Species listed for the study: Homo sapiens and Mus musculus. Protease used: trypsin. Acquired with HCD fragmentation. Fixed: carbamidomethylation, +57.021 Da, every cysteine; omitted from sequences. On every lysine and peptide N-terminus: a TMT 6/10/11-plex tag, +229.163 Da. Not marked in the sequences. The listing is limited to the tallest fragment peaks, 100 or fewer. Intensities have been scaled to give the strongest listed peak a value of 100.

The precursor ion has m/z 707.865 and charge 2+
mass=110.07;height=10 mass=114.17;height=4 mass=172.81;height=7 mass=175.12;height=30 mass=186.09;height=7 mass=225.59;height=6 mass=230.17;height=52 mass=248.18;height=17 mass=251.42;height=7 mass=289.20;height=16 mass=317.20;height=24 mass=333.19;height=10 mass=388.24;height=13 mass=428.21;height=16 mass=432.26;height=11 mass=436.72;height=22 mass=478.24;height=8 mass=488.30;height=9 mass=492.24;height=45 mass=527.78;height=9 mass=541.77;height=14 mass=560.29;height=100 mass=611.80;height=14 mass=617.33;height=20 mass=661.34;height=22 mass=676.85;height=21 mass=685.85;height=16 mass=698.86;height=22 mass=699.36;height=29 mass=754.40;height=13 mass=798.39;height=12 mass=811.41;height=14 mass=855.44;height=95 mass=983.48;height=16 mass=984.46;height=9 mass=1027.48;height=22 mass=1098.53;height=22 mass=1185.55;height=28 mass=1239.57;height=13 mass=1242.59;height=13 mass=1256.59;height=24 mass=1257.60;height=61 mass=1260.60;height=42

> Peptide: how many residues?
Residues: 12.

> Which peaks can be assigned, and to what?
110.07 [Imm-H], 175.12 [y1], 186.09 [int. GQ], 230.17 [cleaved tag], 289.20 [a1], 317.20 [b1], 333.19 [y3], 388.24 [b2], 428.21 [b7^2], 432.26 [y4], 492.24 [b8^2], 541.77 [b9^2], 560.29 [b4], 611.80 [b11-H2O^2], 617.33 [y6], 661.34 [b5], 698.86 [prec-H2O^2], 699.36 [prec-NH3^2], 754.40 [y7], 798.39 [b6], 855.44 [y8], 983.48 [b8], 1027.48 [y10], 1098.53 [y11]

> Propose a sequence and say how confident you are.
SAGDTHGQVGTR
Chance of being right: 0.99

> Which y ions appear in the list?
y1, y3, y4, y6, y7, y8, y10 and y11.

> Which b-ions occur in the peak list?
b1, b2, b4, b5, b6, b7, b8 and b9.